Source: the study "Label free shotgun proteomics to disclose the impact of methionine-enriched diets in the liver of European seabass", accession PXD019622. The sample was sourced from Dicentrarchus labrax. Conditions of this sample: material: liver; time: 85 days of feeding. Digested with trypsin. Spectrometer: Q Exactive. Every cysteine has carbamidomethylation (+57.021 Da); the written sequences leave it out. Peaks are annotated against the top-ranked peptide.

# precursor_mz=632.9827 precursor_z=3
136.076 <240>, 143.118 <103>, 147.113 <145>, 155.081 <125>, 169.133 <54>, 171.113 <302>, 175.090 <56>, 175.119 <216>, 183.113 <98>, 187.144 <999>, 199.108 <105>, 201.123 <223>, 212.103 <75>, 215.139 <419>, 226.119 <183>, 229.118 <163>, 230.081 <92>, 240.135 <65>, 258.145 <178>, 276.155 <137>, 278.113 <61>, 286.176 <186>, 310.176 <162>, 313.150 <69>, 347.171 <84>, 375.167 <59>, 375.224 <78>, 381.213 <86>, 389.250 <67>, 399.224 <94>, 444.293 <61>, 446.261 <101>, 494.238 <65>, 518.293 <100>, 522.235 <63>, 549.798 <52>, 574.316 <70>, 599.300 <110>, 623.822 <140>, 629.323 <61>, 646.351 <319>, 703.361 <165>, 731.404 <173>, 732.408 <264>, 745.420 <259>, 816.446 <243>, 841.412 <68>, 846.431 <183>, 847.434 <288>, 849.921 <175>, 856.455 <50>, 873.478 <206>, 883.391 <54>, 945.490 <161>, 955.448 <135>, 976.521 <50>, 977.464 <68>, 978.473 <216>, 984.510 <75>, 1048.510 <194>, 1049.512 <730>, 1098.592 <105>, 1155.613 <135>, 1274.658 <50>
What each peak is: 147.113 is y1 +K | 276.155 is y2 +E | 375.224 is y3 +V | 446.261 is y4 +A | 574.316 is y5 +Q | 703.361 is y6 +E | 816.446 is y7 +I | 945.490 is y8 +E | 1274.658 is y11 +SNK | 849.921 is y15(2+) | 599.300 is y16(3+) +P | 199.108 is b2 +TP | 313.150 is b4 +GG | 258.145 is y2-H2O | 629.323 is y11-NH3(2+) | 841.412 is y15-NH3(2+) | 171.113 is a2 | 212.103 is int(PGG) | 278.113 is int(GGY) | 375.167 is int(PGGY) | 522.235 is int(PGGYF) | 136.076 is imm. Y
ID: TPGGYFSNKEIEQAVEK (99%)
PTMs: none; Molecular formula: C84H129N21O29; Calculated monoisotopic mass: 1895.9265 Da; Precursor error: -0.1 ppm; Backbone bonds with an ion: 12 of 16; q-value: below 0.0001; Observed mass: 1895.926 Da